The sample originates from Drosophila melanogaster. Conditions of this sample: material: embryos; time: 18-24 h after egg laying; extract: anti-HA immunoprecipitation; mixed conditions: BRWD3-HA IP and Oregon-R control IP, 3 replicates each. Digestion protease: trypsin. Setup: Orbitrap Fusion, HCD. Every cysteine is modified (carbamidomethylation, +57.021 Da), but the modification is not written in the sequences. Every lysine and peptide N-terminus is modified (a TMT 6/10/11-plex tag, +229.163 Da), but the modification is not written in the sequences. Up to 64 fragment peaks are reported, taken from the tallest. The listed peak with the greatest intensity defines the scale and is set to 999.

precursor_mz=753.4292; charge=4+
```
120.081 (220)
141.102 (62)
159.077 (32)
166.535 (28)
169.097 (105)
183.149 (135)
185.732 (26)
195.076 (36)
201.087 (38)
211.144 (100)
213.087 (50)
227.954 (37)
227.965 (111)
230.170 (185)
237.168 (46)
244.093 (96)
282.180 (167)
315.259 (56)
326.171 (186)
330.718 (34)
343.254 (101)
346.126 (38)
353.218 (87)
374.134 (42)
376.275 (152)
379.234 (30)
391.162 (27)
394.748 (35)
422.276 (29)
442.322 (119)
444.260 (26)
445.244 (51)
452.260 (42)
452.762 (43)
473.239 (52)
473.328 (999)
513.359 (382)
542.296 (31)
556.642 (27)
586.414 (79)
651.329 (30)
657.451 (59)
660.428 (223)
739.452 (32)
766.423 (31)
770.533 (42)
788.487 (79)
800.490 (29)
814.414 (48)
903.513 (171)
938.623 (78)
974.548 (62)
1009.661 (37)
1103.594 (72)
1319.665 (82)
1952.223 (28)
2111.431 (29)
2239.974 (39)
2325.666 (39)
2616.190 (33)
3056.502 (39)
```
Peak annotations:
376.275: y1
473.328: y2
237.168: y2^2
586.414: y3
657.451: y4
770.533: y5
938.623: y7
1009.661: y8
343.254: b1
442.322: b2
513.359: b3
660.428: b4
788.487: b5
903.513: b6
974.548: b7
1103.594: b8
1319.665: b10
315.259: a1
141.102: internal AP-CO
169.097: internal AP
183.149: internal PI-CO
201.087: internal AE
211.144: internal PI
213.087: internal DP
244.093: internal QD
282.180: internal PIA
326.171: internal DPI
346.126: internal ETD
353.218: internal IAPA
379.234: internal PIAP
391.162: internal FQD
473.239: internal PIDF
120.081: imm F
230.170: cleaved tag
Putative peptide: IVAFQDAETDPIDFPIAPALAIPK
Assignment confidence: high
Competing matches: none
Chemical formula: C136[13C]8H226N28[15N]2O39 | Monoisotopic mass: 3009.6833 Da | Precursor error: +1.5 ppm | Intensity explained: 81% | Bond coverage: 16 of 23 | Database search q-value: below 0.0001 | Organism: Drosophila melanogaster | Precursor neutral mass: 3009.688 Da